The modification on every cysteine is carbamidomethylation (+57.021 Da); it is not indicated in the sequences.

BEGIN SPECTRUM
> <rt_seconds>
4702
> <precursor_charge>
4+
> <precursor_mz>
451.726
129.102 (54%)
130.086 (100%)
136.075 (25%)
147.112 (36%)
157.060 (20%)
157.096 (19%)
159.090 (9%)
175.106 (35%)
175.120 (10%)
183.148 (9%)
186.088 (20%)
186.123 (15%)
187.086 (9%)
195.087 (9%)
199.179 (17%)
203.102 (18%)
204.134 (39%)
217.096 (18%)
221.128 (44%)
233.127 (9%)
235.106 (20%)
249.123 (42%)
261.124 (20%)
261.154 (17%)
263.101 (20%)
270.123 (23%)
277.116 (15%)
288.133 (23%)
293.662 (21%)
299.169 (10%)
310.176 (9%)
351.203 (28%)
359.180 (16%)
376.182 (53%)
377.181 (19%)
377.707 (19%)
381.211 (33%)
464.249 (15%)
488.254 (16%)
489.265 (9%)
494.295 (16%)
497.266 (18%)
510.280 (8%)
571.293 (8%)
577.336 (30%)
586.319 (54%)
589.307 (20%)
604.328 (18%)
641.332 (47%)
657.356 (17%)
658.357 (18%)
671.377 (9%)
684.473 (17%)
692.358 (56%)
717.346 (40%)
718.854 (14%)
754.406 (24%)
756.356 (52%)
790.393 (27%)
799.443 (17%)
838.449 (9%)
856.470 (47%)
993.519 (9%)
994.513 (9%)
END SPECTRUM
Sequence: TTFENAFHGPLHTFGK
Confidence in the match: almost certain
Molecular formula: C84H118N22O23
Calculated mass: 1802.8740 Da
Explained intensity: 31%
Protein's organism: Mytilus edulis
Observed mass: 1802.875 Da
Fragment assignments: 147.112 [y1] | 204.134 [y2] | 351.203 [y3] | 589.307 [y5] | 799.443 [y7] | 856.470 [y8] | 993.519 [y9] | 497.266 [y9²⁺] | 203.102 [b2] | 129.102 [y1-H2O] | 130.086 [y1-NH3] | 186.123 [y2-H2O] | 571.293 [y5-H2O] | 838.449 [y8-H2O] | 718.854 [y13-H2O²⁺] | 175.106 [a2]

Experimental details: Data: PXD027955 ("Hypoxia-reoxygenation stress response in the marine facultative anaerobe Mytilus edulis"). The biological source of the sample is Mytilus edulis. Recorded for this sample: material: digestive gland mitochondria; extract: phosphoprotein enrichment; treatment: hypoxia-reoxygenation (10 min anoxia, 15 min reoxygenation). The enzyme used for digestion was trypsin. MS instrument: Q Exactive.